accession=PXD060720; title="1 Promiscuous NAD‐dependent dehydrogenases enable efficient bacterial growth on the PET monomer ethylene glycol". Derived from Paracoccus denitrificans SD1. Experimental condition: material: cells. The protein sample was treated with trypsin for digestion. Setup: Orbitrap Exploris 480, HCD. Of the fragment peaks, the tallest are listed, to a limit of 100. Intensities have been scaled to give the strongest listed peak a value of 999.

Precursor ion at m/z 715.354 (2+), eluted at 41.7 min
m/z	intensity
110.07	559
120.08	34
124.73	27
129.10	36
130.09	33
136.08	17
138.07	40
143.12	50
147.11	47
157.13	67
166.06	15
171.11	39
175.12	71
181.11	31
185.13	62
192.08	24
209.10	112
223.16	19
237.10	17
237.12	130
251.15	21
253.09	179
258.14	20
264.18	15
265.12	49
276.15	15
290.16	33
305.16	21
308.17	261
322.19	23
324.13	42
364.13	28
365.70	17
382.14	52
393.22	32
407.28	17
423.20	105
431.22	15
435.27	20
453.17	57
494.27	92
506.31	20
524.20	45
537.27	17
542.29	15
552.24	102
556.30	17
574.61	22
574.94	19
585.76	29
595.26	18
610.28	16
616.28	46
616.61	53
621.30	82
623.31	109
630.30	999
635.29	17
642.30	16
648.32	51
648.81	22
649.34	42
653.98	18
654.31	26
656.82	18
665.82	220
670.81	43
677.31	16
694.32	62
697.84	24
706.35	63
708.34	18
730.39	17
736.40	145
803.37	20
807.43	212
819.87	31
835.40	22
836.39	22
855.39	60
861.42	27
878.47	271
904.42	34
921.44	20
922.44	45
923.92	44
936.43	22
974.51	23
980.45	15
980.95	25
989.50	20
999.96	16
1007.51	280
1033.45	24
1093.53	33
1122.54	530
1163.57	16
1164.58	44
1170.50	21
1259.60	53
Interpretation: VAHDEAALETAFR
P(correct): 99%
PTMs: none
Formula: C62H96N18O21
Calculated monoisotopic mass: 1428.6997 Da
Matched intensity: 71%
Backbone bonds with an ion: 11 of 12
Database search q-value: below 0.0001
Taxon: Paracoccus denitrificans
Order not shown by the fragments: L8-E9
Peak labels: 630.30: y11^2+; 110.07: imm(H); 1122.54: y10; 1007.51: y9; 878.47: y8; 308.17: b3; 665.82: y12^2+; 807.43: y7; 253.09: internal-HD; 736.40: y6; 209.10: internal-AH; 423.20: b4; 552.24: b5; 494.27: y4; 621.30: y11-H2O^2+; 175.12: y1; 706.35: parent-H2O^2+; 694.32: b7; 453.17: internal-AHDE; 1259.60: y11; 382.14: internal-HDE; 143.12: a2; 324.13: internal-AHD; 171.11: b2; 120.08: imm(F); 290.16: b3-H2O; 393.22: y3; 181.11: internal-AH-CO; 364.13: internal-HDE-H2O; 322.19: y2; 936.43: b9; 305.16: y2-NH3; 989.50: y9-H2O; 656.82: y12-H2O^2+; 431.22: y8-NH3^2+
Apparently also in the isolation window: ALLHASHMLHETHENFEK/3 at m/z 715.35, with 147.11: y1; 185.13: b2; 276.15: y2; 435.27: b4; 506.31: b5; 537.27: y4; 730.39: b7; 803.37: y6; 904.42: y7